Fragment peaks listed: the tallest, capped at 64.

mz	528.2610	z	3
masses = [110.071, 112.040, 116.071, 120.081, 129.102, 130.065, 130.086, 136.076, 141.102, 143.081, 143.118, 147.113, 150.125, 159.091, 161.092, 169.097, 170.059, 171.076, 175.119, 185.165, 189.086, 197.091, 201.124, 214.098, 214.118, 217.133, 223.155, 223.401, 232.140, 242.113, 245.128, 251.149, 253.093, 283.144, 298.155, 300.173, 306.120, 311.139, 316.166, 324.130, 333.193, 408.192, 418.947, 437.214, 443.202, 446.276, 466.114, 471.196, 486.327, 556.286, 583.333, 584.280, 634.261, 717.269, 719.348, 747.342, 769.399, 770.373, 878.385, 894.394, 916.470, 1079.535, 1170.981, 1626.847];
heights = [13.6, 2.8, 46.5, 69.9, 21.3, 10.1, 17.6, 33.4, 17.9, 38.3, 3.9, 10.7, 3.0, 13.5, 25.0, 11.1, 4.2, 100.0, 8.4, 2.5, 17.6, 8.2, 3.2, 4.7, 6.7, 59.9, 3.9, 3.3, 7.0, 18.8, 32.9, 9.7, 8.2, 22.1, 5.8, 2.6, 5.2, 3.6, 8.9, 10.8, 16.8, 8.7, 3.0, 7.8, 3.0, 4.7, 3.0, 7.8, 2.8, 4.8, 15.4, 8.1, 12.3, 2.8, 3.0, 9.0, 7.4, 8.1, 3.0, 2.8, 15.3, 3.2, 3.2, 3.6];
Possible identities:
- STAPFYFADHIWK [99%]
Mods: none
Error: -0.3 ppm
Explained intensity: 72%
Bond coverage: 8 of 12
From protein: YolD-like family protein (BG04_3579, A0A0B6AV64)
Protein positions: 7-19
Organism: Priestia megaterium
Annotation:
immonium H 110.071
immonium F 120.081
y1-H2O 129.102
y1-NH3 130.086
immonium Y 136.076
internal AP-CO 141.102
y1 147.113
immonium W 159.091
a2 161.092
internal AP 169.097
b2-H2O 171.076
b2 189.086
internal PF-CO 217.133
internal HI-CO 223.155
b3-H2O 242.113
internal PF 245.128
internal HI 251.149
internal DH 253.093
internal FY-CO 283.144
internal IW 300.173
internal FY 311.139
y2-NH3 316.166
internal ADH 324.130
y2 333.193
internal PFY 408.192
internal ADHI 437.214
y3 446.276
internal FADH 471.196
y4 583.333
y6 769.399
y7 916.470
y8 1079.535

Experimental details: Taxonomy: Priestia megaterium NBRC 15308 = ATCC 14581. Proteins were digested with trypsin. Source instrument: Q Exactive.